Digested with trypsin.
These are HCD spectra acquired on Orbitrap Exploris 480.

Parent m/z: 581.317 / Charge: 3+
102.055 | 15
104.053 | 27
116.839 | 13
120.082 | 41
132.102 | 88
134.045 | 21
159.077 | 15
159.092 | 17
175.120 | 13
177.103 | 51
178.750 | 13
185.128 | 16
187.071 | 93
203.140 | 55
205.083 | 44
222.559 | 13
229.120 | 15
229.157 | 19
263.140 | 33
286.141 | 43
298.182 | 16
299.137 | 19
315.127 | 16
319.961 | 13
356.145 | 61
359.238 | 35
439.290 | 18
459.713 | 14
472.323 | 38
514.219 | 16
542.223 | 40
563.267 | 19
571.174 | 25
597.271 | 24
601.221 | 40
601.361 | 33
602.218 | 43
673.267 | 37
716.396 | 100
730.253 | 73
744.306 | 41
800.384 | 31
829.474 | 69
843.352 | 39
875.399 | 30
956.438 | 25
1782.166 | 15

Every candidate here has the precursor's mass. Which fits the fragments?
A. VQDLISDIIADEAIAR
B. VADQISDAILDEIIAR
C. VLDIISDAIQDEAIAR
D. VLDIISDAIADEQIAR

Answer: B
Matched b and y ions stand at 2 for A, 8 for B, 2 for C and 2 for D.

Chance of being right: 99%
Fragment assignments: 102.055 = imm. E; 175.120 = y(1); 286.141 = b(3); 315.127 = int. ADQ; 359.238 = y(3); 472.323 = y(4); 601.361 = y(5); 716.396 = y(6); 800.384 = b(8); 829.474 = y(7)